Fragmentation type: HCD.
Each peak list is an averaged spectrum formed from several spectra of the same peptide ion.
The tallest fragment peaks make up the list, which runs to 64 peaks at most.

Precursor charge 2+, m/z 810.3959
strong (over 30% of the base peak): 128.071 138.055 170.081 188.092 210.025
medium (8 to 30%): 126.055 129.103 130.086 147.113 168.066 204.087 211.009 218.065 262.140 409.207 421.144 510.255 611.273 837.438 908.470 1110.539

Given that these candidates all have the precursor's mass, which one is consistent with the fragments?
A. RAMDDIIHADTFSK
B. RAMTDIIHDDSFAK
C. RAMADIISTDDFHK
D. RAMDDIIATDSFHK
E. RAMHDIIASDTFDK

E; RAMHDIIASDTFDK.

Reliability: 99%
Interpreted peaks: y1 147.11, y2 262.14, b10 1110.54, b5 611.27, y4 510.26, b7 837.44, y1-H2O 129.10, y3 409.21, y1-NH3 130.09, b8 908.47